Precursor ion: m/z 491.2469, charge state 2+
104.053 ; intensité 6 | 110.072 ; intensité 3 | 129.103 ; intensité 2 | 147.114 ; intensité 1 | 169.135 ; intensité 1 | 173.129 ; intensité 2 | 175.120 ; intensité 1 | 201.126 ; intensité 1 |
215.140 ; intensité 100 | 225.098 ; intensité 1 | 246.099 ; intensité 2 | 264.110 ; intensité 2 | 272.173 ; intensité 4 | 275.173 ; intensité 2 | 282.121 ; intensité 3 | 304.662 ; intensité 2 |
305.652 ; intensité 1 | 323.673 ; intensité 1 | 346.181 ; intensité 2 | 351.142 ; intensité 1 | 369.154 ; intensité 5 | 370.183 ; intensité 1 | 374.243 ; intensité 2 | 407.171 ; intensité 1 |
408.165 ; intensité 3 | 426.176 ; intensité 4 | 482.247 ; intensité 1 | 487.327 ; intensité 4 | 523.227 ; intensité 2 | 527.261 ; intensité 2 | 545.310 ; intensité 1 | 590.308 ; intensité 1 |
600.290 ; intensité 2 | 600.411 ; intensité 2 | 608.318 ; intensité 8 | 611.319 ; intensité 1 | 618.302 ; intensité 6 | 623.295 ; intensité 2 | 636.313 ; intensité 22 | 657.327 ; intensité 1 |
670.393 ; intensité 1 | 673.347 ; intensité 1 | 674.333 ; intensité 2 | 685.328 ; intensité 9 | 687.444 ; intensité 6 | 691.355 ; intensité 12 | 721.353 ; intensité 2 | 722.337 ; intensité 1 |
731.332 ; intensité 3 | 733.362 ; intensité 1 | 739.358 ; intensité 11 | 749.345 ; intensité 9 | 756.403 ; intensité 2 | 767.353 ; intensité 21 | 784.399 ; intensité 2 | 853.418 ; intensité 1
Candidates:
#1 GSHSGPLMPV - 0.99
Modifications: none
Precursor mass error: +4.4 ppm
Explained intensity: 71%
Bonds covered: 6 of 9
Precursor neutral mass: 980.479 Da
Specificity: one end was not made by the enzyme
Stretches of unproven order: G1-H3, P9-V10
Annotated peaks: 215.140 -> y_2 | 346.181 -> y_3 | 282.121 -> b_3 | 369.154 -> b_4 | 426.176 -> b_5 | 523.227 -> b_6 | 636.313 -> b_7 | 767.353 -> b_8 | 264.110 -> b_3-H2O | 351.142 -> b_4-H2O | 408.165 -> b_5-H2O | 618.302 -> b_7-H2O | 749.345 -> b_8-H2O | 608.318 -> a_7 | 739.358 -> a_8 | 482.247 -> precursor-H2O^2+ | 225.098 -> SH internal | 104.053 -> imm M | 110.072 -> imm H

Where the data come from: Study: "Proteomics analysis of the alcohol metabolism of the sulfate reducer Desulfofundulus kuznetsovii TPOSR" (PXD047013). Sample origin: Desulfofundulus sp. TPOSR. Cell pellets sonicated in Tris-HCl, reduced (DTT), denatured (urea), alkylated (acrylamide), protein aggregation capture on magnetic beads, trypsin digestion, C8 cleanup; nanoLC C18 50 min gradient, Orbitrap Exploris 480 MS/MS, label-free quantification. Sample details: strain: TPOSR (DSM 110707); genome: GCF_011393055.1; material: cells; treatment: lactate (20 mM) as electron donor; time: mid-exponential phase. The sample was digested using trypsin. Instrument = Orbitrap Exploris 480; fragmentation = HCD.